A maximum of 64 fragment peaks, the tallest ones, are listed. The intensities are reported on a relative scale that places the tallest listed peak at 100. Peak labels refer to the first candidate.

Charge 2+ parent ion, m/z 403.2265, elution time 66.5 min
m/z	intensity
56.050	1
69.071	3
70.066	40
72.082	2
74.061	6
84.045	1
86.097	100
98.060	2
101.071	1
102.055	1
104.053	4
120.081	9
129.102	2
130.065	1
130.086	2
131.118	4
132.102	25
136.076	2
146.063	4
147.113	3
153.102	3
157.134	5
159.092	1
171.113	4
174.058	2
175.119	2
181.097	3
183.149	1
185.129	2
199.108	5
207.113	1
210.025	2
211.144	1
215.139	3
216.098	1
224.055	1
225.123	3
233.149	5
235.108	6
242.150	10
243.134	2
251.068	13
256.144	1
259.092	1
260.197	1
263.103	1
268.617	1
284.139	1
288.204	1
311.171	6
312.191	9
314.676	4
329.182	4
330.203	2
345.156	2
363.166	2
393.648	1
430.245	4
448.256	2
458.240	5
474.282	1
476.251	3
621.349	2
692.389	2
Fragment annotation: y1 +L = 132.102; y2 +T = 233.149; y3 +P = 330.203; b2 +IQ = 242.150; b3 +S = 329.182; b4 +F = 476.251; y2-H2O = 215.139; y3-H2O = 312.191; b2-NH3 = 225.123; b3-H2O = 311.171; b4-H2O = 458.240; a4 = 448.256; internal-PT-CO = 171.113; internal-PT-H2O = 181.097; internal-PT = 199.108; internal-SF-CO = 207.113; internal-QS = 216.098; internal-SF = 235.108; internal-QSF-H2O = 345.156; internal-QSF = 363.166; imm P = 70.066; imm T = 74.061; imm Q-NH3 = 84.045; imm L/I = 86.097; imm Q = 101.071; imm F = 120.081
Likeliest peptide: IQSFPTL
P(correct): 95%
Runners-up: none
PTMs: none
Calculated mass: 804.4382 Da
Error: +0.4 ppm
Intensity explained: 74%
Cleavages seen: 5 of 6
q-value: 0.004
Protein: Protein disulfide-isomerase (PLOB_00012322, A0ABN8QYD3)
Taxon: Porites lobata
Peptide ends: one end was not made by the enzyme
Residues the ladder does not order: I1-Q2

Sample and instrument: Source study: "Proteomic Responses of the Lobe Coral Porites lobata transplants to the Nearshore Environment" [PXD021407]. Organism of origin: Porites lobata. Sample details: material: coral fragment; extract: host S9 post-mitochondrial protein fraction, tryptic digest. The protease used was trypsin. MS instrument: Q Exactive | fragmentation: HCD.